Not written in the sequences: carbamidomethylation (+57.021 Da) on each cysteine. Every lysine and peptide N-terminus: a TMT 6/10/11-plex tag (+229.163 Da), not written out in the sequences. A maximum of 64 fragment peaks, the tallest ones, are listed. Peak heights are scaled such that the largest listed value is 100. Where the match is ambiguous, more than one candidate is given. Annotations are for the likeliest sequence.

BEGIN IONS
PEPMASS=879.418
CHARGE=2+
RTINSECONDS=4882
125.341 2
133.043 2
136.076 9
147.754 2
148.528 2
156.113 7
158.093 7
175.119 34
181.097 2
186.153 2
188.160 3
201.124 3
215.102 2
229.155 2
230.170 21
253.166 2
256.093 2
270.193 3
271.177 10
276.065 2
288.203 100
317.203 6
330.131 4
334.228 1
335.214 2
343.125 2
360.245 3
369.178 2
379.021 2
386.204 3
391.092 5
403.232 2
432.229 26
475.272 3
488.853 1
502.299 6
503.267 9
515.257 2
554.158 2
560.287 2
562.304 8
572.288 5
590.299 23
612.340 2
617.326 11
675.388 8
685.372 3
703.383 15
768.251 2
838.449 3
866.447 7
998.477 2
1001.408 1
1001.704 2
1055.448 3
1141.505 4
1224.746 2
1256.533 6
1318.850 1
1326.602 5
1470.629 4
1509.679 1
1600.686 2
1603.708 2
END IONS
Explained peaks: 133.043: imm(C(cam)), 136.076: imm(Y), 158.093: y1-NH3, 175.119: y1, 201.124: int(SL), 215.102: int(DV), 230.170: intact tag, 270.193: y2-H2O, 271.177: y2-NH3, 276.065: int(CD), 288.203: y2, 317.203: b1, 330.131: int(DDV), 386.204: y3-NH3, 391.092: int(CDD), 403.232: y3, 432.229: b2, 475.272: a3, 502.299: y4, 503.267: b3, 554.158: int(YCDD), 562.304: a4, 572.288: b4-H2O, 590.299: b4, 617.326: y5, 675.388: a5, 685.372: b5-H2O, 703.383: b5, 838.449: a6, 866.447: b6, 1055.448: y8, 1141.505: b8, 1256.533: b9, 1326.602: y11, 1470.629: b11
Ranking:
1. SDASLYCDDVDIR: almost certain
PTMs: only the fixed ones | Elemental formula: C70[13C]4H117N18[15N]O28S | Theoretical neutral mass: 1756.8141 Da | Bonds covered: 11 of 12 | Protein match: Ras-specific guanine nucleotide-releasing factor 1 (Rasgrf1, P27671) | Protein positions: 614-626 | Taxon: Mus musculus | Neutral mass: 1756.821 Da | Residues the ladder does not order: C7-D8

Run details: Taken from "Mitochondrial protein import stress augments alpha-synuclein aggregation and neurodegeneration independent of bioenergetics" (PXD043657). The sample was prepared from Mus musculus. Sample conditions: material: spinal cord, Triton X-100 insoluble fraction; extract: 0.5% Triton X-100 insoluble fraction. Digestion of the proteins employed trypsin. Mass spectrometer: Orbitrap Fusion Lumos.